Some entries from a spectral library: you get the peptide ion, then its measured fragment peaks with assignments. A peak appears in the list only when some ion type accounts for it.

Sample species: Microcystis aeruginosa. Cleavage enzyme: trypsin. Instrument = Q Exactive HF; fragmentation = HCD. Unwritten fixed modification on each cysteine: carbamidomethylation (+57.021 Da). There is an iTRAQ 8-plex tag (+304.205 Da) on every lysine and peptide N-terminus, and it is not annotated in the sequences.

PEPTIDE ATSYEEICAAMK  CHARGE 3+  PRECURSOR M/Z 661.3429
102.055 ... 405 "immonium E"
104.053 ... 102 "immonium M"
133.043 ... 483 "immonium C(cam)"
136.076 ... 519 "immonium Y"
274.122 ... 70 "int. AAM"
303.112 ... 259 "int. CAA"
305.209 ... 270 "cleaved tag"
376.246 ... 134 "b1"
422.155 ... 63 "int. YEE"
451.315 ... 999 "y1"
546.315 ... 222 "b3-H2O"
582.355 ... 573 "y2"
653.393 ... 422 "y3"
709.379 ... 227 "b4-H2O"
724.430 ... 251 "y4"
838.421 ... 319 "b5-H2O"
856.432 ... 82 "b5"
884.461 ... 184 "y5"
967.463 ... 540 "b6-H2O"
985.474 ... 241 "b6"
1080.549 ... 90 "b7-H2O"
Confidence: very high, 99%

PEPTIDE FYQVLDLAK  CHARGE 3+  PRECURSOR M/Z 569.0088
101.071 ... 248 "immonium Q"
136.076 ... 903 "immonium Y"
305.210 ... 430 "cleaved tag"
424.285 ... 144 "a1"
451.316 ... 999 "y1"
452.275 ... 970 "b1"
522.352 ... 486 "y2"
587.347 ... 113 "a2"
615.341 ... 451 "b2"
635.435 ... 149 "y3"
715.403 ... 86 "a3"
743.399 ... 857 "b3"
750.464 ... 184 "y4"
842.468 ... 231 "b4"
1070.582 ... 181 "b6"
Confidence: very high, 99%